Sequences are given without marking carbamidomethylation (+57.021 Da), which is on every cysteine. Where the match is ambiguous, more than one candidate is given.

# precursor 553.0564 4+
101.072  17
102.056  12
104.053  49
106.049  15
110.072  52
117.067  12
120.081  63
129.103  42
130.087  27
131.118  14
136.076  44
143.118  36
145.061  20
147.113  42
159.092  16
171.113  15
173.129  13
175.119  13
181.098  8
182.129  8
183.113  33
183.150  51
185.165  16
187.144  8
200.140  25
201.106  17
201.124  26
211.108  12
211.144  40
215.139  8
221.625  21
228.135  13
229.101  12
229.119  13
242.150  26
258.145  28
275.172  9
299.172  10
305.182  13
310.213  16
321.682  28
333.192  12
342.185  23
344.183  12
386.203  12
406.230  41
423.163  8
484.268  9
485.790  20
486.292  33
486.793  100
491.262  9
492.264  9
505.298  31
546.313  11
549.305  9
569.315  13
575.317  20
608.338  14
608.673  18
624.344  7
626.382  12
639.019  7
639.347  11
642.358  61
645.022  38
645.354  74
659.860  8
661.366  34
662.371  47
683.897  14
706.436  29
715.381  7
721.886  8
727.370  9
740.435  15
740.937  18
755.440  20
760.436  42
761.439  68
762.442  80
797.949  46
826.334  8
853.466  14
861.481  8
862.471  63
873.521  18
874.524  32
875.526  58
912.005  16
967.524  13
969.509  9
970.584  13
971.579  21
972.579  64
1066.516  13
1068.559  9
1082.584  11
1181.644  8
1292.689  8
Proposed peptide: SGLQVEDLDRLNIIHVTGTK via the M+1 peak (fairly confident, 90%)
Theoretical neutral mass: 2207.1910 Da; Explained intensity: 31%; Backbone bonds with an ion: 14 of 19; Source protein: Folylpolyglutamate synthase, mitochondrial (FPGS, Q05932); Protein positions: 86-105; Observed mass: 2208.196 Da (M+1 peak); Residues the ladder does not order: S1-G2, R10-I13, G18-T19
Assignments: 862.471 [y(15)++] | 642.358 [y(6)+] | 110.072 [imm H] | 797.949 [y(14)++] | 129.103 [y(1)-H2O+] | 147.113 [y(1)+] | 406.230 [y(4)+] | 505.298 [y(5)+] | 258.145 [b(3)+] | 321.682 [y(6)++] | 130.087 [y(1)-NH3+] | 575.317 [y(15)+++] | 755.440 [y(7)+] | 145.061 [b(2)+] | 740.937 [y(13)++ isotope] | 608.673 [y(16)+++ isotope] | 101.072 [imm Q] | 912.005 [y(16)++] | 740.435 [y(13)++] | 683.897 [y(12)++] | 608.338 [y(16)+++] | 853.466 [y(15)-H2O++] | 305.182 [y(3)+] | 967.524 [y(17)-NH3++] | 626.382 [y(11)++] | 117.067 [a(2)+] | 386.203 [b(4)+] | 102.056 [imm E] | 299.172 [internal GLQ] | 624.344 [y(6)-H2O+]

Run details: Sample: Homo sapiens. Sample details: material: kidney tissue; method: LC-MS/MS, Q Exactive HF. The protease used was trypsin. Frag. method: HCD.